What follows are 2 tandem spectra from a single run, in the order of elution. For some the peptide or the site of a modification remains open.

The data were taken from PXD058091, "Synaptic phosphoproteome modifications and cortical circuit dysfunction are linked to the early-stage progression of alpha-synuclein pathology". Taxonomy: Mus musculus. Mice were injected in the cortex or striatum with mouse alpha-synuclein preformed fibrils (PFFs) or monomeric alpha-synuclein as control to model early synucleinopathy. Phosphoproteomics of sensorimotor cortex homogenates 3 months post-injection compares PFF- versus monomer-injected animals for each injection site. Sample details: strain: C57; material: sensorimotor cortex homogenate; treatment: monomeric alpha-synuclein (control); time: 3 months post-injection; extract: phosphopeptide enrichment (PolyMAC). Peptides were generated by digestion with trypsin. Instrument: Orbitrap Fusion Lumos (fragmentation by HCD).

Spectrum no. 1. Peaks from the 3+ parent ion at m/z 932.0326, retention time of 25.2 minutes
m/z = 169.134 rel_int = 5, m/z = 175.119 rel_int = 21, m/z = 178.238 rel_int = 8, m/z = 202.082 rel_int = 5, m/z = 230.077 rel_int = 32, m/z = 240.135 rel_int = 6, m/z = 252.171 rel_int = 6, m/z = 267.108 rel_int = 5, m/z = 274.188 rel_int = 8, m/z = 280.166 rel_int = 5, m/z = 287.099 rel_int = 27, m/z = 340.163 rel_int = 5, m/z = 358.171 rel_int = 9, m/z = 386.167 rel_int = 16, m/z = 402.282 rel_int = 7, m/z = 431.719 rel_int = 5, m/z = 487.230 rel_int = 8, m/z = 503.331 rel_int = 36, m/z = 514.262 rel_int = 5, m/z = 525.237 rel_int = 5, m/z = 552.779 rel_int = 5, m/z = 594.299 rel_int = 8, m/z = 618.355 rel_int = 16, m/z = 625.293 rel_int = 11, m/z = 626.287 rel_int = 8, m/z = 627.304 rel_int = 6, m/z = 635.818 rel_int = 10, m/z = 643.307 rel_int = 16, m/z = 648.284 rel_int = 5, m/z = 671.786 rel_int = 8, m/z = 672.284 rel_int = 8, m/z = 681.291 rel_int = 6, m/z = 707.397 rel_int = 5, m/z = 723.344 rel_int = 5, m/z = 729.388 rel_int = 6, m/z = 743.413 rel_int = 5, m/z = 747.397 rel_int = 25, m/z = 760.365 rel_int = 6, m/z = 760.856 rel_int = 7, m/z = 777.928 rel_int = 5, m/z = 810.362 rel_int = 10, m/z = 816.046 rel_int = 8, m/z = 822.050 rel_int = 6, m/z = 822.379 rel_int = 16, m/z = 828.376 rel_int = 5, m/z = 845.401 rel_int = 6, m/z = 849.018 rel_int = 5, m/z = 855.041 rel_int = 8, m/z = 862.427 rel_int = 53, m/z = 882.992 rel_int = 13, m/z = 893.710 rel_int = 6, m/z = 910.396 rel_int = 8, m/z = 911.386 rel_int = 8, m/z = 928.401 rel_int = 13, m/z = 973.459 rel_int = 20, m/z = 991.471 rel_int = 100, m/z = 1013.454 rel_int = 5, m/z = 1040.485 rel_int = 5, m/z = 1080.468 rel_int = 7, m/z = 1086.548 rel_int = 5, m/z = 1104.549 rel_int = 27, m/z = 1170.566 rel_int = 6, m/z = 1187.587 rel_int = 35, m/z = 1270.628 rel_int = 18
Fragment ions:
175.119,y1 +R
274.188,y2 +V
402.282,y3 +K
503.331,y4 +T
252.171,y4²⁺
618.355,y5 +D
747.397,y6 +E
862.427,y7 +D
431.719,y7²⁺
991.471,y8 +E
1104.549,y9 +I
552.779,y9²⁺
230.077,b2 +ND
287.099,b3 +G
386.167,b4 +V
514.262,b5 +K
643.307,b6 +E
729.388,y6-H2O
845.401,y7-NH3
973.459,y8-H2O
487.230,y8-H2O²⁺
1086.548,y9-H2O
1187.587,y10-H3PO4
594.299,y10-H3PO4²⁺
625.293,b6-H2O
928.401,b9-H3PO4
202.082,a2
358.171,a4
Interpretation: NDGVKESS(+79.97)ES(+79.97)TNTT(+79.97)IEDEDTKVR (15%) / NDGVKES(+79.97)SES(+79.97)TNTT(+79.97)IEDEDTKVR (15%) / NDGVKESS(+79.97)EST(+79.97)NTT(+79.97)IEDEDTKVR (15%) / NDGVKES(+79.97)SEST(+79.97)NTT(+79.97)IEDEDTKVR (10%)
Too few site-determining ions to place the modification firmly.

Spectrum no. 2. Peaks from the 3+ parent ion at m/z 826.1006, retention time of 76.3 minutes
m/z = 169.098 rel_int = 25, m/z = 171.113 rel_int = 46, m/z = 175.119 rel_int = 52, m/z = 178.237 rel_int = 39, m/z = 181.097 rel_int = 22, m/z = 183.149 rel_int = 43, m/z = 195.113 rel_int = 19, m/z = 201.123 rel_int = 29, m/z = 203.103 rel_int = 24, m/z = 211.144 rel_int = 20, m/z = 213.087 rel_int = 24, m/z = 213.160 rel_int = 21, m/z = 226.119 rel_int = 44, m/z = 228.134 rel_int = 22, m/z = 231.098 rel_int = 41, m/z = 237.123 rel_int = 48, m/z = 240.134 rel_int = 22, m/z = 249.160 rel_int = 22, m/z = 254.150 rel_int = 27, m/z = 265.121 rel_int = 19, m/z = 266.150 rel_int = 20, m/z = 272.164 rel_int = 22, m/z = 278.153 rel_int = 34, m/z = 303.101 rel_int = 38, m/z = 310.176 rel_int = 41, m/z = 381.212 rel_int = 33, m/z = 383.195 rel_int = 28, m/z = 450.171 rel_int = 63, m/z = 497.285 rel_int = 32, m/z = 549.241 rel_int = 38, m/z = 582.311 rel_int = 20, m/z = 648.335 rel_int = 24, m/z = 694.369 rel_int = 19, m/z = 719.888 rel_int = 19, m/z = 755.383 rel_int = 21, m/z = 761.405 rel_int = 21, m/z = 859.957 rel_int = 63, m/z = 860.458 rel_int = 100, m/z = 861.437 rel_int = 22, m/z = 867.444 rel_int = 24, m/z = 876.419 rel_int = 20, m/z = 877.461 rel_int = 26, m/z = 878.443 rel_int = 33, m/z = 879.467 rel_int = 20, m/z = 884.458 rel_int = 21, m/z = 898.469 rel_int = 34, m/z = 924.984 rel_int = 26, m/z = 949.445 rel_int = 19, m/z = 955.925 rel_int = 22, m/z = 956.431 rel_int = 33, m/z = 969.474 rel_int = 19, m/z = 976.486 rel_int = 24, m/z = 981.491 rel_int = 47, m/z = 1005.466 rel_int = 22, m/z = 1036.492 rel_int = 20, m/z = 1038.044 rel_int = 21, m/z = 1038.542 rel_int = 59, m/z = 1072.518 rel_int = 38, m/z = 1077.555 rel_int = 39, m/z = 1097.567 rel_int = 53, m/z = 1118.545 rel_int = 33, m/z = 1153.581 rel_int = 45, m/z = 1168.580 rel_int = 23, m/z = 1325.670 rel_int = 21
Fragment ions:
310.176,y2 +YK
381.212,y3 +A
859.957,y15²⁺
981.491,y17²⁺ +NE
1038.044,y18²⁺ +L
171.113,b2 +AV
272.164,b3 +T
1168.580,b11
254.150,b3-H2O
383.195,b4-H2O
860.458,y15²⁺+i
1038.542,y18²⁺+i
Interpretation: AVTELNEPLSNEDRNLLSVAYK at M+1 (90%)